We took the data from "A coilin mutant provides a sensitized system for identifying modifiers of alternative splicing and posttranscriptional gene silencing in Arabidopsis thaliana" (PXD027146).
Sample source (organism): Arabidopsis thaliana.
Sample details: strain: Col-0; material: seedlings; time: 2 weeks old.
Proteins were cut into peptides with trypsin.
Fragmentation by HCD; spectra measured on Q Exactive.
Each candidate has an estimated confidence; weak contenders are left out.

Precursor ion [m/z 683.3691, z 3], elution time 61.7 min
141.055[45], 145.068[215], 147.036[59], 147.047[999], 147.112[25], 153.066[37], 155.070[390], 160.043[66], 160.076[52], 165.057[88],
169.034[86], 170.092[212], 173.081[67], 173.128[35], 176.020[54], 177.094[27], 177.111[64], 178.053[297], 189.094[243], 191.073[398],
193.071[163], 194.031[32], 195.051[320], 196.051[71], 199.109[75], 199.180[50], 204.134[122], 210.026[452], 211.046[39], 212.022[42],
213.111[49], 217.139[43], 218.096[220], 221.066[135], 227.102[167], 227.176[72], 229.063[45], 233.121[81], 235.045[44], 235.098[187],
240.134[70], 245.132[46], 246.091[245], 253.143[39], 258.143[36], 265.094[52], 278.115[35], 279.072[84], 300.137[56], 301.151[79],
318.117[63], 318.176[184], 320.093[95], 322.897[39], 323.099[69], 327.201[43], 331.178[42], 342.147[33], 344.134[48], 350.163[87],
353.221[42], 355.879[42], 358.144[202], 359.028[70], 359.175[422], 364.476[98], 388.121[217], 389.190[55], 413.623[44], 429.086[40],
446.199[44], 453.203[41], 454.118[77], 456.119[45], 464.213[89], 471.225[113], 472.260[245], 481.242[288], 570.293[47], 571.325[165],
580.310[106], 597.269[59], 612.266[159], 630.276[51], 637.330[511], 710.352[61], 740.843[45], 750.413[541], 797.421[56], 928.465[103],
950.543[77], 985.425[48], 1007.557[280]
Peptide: NMIIVPEMIGSIIGVYNGK (99%)
Modifications: none | Formula: C92H154N22O26S2 | Bond coverage: 15 of 18 | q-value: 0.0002 | Observed mass: 2047.085 Da | Order not fixed by the main ion series: N1-M2, P6-E7, S11-I12
Peaks accounted for:
y1: 147.112
y2: 204.134
a2: 218.096
b2-17: 229.063
internal-IGS-18: 240.134
b2: 246.091
internal-IGS: 258.143
y3-17: 301.151
y3: 318.176
a3: 331.178
b3-17: 342.147
internal-PEM: 358.144
b3: 359.175
y4-17: 464.213
internal-PEMI: 471.225
b4: 472.260
y4: 481.242
b5: 571.325
y5: 580.310
y6: 637.330
y7: 750.413
b7: 797.421
b8: 928.465
y9: 950.543
y10: 1007.557